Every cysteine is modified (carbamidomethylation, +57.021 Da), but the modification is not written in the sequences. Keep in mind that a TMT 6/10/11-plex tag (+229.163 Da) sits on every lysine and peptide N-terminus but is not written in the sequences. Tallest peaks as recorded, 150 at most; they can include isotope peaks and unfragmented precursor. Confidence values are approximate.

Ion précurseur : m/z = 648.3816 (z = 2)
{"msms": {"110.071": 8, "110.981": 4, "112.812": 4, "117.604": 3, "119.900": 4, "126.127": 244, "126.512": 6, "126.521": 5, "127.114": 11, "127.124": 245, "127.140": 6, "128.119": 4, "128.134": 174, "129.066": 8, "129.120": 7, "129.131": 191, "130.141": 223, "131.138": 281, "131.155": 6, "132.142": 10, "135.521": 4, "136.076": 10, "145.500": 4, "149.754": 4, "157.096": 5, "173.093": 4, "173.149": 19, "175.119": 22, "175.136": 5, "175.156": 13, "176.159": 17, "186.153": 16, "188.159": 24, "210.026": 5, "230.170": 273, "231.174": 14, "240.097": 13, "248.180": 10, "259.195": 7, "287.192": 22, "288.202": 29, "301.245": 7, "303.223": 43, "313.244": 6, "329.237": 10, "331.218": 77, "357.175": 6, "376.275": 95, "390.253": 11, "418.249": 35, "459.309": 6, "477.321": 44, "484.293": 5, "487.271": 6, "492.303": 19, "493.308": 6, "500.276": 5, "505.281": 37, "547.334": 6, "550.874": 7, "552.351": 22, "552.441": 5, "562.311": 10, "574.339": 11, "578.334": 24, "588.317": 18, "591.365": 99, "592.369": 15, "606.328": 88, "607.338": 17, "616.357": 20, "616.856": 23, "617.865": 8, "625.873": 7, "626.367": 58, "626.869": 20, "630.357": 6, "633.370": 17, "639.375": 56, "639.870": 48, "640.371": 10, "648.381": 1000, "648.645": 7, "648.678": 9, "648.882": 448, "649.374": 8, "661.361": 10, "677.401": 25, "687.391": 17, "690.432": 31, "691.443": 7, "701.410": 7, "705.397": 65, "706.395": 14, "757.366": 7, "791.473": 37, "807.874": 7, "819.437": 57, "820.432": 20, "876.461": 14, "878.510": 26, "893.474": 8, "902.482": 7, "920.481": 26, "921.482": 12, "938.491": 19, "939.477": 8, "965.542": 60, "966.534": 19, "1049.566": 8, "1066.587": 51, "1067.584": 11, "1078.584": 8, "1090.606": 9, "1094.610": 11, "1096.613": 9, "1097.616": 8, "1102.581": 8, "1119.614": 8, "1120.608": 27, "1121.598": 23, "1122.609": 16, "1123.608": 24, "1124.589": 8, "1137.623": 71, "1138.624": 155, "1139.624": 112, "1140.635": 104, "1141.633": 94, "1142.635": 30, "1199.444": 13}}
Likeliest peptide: TSSTVNTK, 99%
Formula: C49[13C]8H100N12[15N]2O19 | Calculated mass: 1294.7498 Da | Error: -0.9 ppm | Explained intensity: 72% | Cleavages seen: 7 of 7 | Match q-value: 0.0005 | Measured neutral mass: 1294.749 Da | Residues whose order the peaks leave open: none
Ion assignments:
ion	m/z
y(1)	376.275
y(2)	477.321
y(3)	591.365
y(4)	690.432
y(5)	791.473
y(6)	878.510
y(7)	965.542
b(1)	331.218
b(2)	418.249
b(3)	505.281
b(4)	606.328
b(5)	705.397
b(6)	819.437
b(7)	920.481
y(2)-H2O	459.309
y(3)-NH3	574.339
b(3)-H2O	487.271
b(4)-H2O	588.317
b(5)-H2O	687.391
b(7)-H2O	902.482
a(1)	303.223
a(2)	390.253
a(4)	578.334
a(5)	677.401
p-H2O 2+	639.375
p 2+	648.381
intact tag	230.170
reporter ion	126.127
reporter ion	127.124
reporter ion	128.134
reporter ion	129.131
reporter ion	130.141
reporter ion	131.138
reporter ion 13C	132.142
intact tag 13C	231.174
y(3) 13C	592.369
p 2+ 13C	648.882
b(5) 13C	706.395
b(7) 13C	921.482

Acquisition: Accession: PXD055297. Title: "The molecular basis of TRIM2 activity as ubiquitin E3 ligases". Species listed for the study: Homo sapiens and Mus musculus. Proteolysis: trypsin. Precursors were fragmented using HCD.